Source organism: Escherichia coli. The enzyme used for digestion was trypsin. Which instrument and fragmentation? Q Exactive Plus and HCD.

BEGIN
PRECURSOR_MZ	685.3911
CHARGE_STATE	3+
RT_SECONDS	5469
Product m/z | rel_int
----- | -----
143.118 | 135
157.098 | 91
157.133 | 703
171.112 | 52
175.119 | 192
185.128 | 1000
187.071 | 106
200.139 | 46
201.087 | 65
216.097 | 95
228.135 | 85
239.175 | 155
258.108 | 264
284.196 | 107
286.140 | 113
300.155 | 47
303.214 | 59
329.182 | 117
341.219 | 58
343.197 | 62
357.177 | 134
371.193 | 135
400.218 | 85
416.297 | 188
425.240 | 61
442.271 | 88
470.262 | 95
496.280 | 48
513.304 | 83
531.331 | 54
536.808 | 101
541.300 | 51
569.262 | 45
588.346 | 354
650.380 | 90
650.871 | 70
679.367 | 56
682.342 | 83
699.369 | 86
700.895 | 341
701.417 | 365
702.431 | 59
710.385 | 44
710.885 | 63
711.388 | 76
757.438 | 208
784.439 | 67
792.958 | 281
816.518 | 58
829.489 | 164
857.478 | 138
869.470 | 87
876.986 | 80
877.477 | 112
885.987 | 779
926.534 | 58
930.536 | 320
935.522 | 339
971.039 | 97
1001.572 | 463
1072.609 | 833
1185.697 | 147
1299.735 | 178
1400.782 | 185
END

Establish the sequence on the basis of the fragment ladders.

The precursor has m/z 685.3911 and charge 3+, which gives a neutral mass of 2053.151 Da.

y series from the C-terminal end, starting value H2O + H+ (19.018):
y1 175.119: +156.101 = R
y2 303.214: +128.095 = K
y3 416.297: +113.083 = L/I
y5 588.346: +172.049 = tentatively D + G, order unknown
y7 829.489: +241.143 = tentatively L/I + Q, order unknown
y8 930.536: +101.047 = T
y9 1001.572: +71.036 = A
y10 1072.609: +71.037 = A
y11 1185.697: +113.088 = L/I
y12 1299.735: +114.038 = N
y13 1400.782: +101.047 = T
Delta mass, final y ion to intact peptide (MH+): 653.38 = a gap, left open

Take a proton (1.007) as the start and read the b series from the N-terminus:
b2 185.128: +184.121 = tentatively A + L/I, order unknown
b3 284.196: +99.068 = V
b4 341.219: +57.023 = G
b5 470.262: +129.043 = E
b6 541.300: +71.038 = A
b? 869.470: +328.170 = a gap, left open

From b 541.300, y 1400.782 and the neutral mass: 113.08 = L/I

Partial sequence: [184.121 Da]VGEALTNLAAT[241.143 Da][172.049 Da]LKR. L is written for L/I.

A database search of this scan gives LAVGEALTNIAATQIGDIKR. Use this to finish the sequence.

184.121: LA, 184.121 by calculation
241.143: QI, 241.143 by calculation
172.049: GD, 172.048 by calculation
The peptide's calculated mass is 2053.153 Da.

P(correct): 99%
Peak annotations: y1 at 175.119 | y2 at 303.214 | y3 at 416.297 | y5 at 588.346 | y7 at 829.489 | y8 at 930.536 | y9 at 1001.572 | y10 at 1072.609 | y10^2 at 536.808 | y11 at 1185.697 | y12 at 1299.735 | y13 at 1400.782 | y13^2 at 700.895 | y14^2 at 757.438 | y15^2 at 792.958 | y16^2 at 857.478 | y17^2 at 885.987 | y18^2 at 935.522 | y19^2 at 971.039 | b2 at 185.128 | b3 at 284.196 | b4 at 341.219 | b5 at 470.262 | b6 at 541.300 | b9 at 869.470 | y3-NH3^2 at 200.139 | y15-NH3^2 at 784.439 | y17-H2O^2 at 876.986 | y17-NH3^2 at 877.477 | a2 at 157.133 | a6 at 513.304 | int AV-CO at 143.118 | int VG at 157.098 | int AV at 171.112 | int GE at 187.071 | int EA at 201.087 | int TN at 216.097 | int NI at 228.135 | int GEA at 258.108 | int VGE at 286.140 | int LTN at 329.182 | int TQI at 343.197 | int AVGE at 357.177 | int GEAL at 371.193 | int ALTN at 400.218